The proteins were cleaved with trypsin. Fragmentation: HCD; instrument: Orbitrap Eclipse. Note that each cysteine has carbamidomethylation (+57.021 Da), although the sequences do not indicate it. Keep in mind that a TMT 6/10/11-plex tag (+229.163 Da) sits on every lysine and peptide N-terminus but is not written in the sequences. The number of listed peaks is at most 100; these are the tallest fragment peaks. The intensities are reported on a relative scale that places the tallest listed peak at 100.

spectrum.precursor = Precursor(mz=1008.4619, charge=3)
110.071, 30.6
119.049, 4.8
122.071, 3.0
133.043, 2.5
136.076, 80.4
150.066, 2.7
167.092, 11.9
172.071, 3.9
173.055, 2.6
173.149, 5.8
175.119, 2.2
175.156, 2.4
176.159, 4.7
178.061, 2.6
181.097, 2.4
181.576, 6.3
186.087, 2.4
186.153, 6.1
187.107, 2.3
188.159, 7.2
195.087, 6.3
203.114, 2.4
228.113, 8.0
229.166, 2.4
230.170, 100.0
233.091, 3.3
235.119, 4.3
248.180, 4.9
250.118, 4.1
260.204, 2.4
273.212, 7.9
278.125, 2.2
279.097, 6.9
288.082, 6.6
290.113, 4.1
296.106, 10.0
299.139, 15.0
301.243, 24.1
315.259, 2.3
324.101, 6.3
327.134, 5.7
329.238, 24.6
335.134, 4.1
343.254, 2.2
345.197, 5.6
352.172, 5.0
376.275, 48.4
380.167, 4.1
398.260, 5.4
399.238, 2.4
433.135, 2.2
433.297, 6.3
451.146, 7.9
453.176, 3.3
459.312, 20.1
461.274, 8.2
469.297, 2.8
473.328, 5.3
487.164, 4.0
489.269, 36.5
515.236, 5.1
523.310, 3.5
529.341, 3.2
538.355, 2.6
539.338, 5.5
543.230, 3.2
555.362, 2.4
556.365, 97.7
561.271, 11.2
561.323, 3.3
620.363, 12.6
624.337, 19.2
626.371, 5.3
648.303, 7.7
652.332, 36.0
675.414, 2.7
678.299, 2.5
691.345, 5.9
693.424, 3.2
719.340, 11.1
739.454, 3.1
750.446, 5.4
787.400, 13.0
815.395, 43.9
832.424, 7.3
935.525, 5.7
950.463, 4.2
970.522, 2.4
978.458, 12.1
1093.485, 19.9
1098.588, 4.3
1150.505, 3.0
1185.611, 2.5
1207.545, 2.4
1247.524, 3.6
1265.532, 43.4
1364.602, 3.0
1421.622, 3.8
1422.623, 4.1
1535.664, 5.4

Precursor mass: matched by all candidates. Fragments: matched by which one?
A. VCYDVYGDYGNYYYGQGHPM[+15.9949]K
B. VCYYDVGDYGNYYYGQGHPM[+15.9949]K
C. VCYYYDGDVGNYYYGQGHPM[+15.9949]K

VCYYYDGDVGNYYYGQGHPM[+15.9949]K, listed as C. Matches among the b and y ions: 9 for A, 10 for B and 14 for C.

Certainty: 0.99
Annotation: 110.07 -> imm(H), 133.04 -> imm(C(cam)), 136.08 -> imm(Y), 167.09 -> internal GH-CO, 172.07 -> internal GN, 173.06 -> internal DG, 186.09 -> internal GQ, 195.09 -> internal GH, 230.17 -> intact tag, 235.12 -> internal HP, 279.10 -> internal YD, 288.08 -> internal DGD, 296.11 -> internal CY-CO, 299.14 -> internal YY-CO, 301.24 -> a1, 324.10 -> internal CY, 327.13 -> internal YY, 329.24 -> b1, 335.13 -> internal GNY, 376.28 -> y1, 380.17 -> internal GQGH, 451.15 -> internal YDGD, 459.31 -> y2-CH4SO, 461.27 -> a2, 487.16 -> internal CYY, 489.27 -> b2, 523.31 -> y2, 556.37 -> y3-CH4SO, 620.36 -> y3, 624.34 -> a3, 652.33 -> b3, 693.42 -> y4-CH4SO, 750.45 -> y5-CH4SO, 787.40 -> a4, 815.40 -> b4, 935.53 -> y7-CH4SO, 950.46 -> a5, 978.46 -> b5, 1093.49 -> b6, 1098.59 -> y8-CH4SO, 1150.51 -> b7, 1247.52 -> b8-H2O, 1265.53 -> b8, 1364.60 -> b9, 1421.62 -> b10, 1422.62 -> b10 M+1, 1535.66 -> b11